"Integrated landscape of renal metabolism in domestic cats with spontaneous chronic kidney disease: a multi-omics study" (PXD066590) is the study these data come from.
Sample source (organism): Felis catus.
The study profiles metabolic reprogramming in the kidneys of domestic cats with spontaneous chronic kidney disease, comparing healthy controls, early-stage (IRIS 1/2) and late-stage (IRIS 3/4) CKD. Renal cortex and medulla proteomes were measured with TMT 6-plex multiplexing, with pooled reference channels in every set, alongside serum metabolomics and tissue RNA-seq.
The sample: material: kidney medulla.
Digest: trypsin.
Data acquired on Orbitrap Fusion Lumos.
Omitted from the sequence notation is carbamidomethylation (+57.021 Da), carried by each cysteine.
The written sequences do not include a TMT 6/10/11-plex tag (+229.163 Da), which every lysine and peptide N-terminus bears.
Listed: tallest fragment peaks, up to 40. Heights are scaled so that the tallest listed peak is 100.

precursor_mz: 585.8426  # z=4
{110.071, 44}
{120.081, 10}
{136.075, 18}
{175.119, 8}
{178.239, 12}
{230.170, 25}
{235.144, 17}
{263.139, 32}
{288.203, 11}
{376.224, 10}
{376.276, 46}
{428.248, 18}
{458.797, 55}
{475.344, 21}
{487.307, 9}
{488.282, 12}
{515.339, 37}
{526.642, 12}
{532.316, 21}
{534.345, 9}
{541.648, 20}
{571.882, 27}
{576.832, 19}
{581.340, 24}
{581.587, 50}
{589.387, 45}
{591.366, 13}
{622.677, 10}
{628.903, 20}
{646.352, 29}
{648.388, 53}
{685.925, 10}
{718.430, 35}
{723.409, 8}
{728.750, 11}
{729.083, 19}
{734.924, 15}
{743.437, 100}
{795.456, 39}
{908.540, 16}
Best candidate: KLTDIINNDHENVK, probability 99%
Modifications: only the fixed ones
Monoisotopic mass: 2339.3417 Da
Precursor mass error: -0.2 ppm
From protein: Glycerol-3-phosphate dehydrogenase [NAD(+)] (GPD1L, A0ABI7WYZ4)
Protein positions: 51-64
Organism: Felis catus
Measured neutral mass: 2339.341 Da
Order not shown by the fragments: K1-D4
Peak assignments:
{110.071, 44} [imm H]
{120.081, 10} [?]
{136.075, 18} [?]
{175.119, 8} [?]
{178.239, 12} [?]
{230.170, 25} [cleaved tag]
{235.144, 17} [?]
{263.139, 32} [?]
{288.203, 11} [?]
{376.224, 10} [?]
{376.276, 46} [y1]
{428.248, 18} [y5++]
{458.797, 55} [b4++]
{475.344, 21} [y2]
{487.307, 9} [?]
{488.282, 12} [?]
{515.339, 37} [b5++]
{526.642, 12} [?]
{532.316, 21} [?]
{534.345, 9} [?]
{541.648, 20} [b10+++]
{571.882, 27} [b6++]
{576.832, 19} [?]
{581.340, 24} [p-H2O++++]
{581.587, 50} [p-NH3++++]
{589.387, 45} [y3]
{591.366, 13} [?]
{622.677, 10} [b12+++]
{628.903, 20} [b7++]
{646.352, 29} [?]
{648.388, 53} [?]
{685.925, 10} [b8++]
{718.430, 35} [y4]
{723.409, 8} [?]
{728.750, 11} [?]
{729.083, 19} [?]
{734.924, 15} [b9-NH3++]
{743.437, 100} [b9++]
{795.456, 39} [?]
{908.540, 16} [?]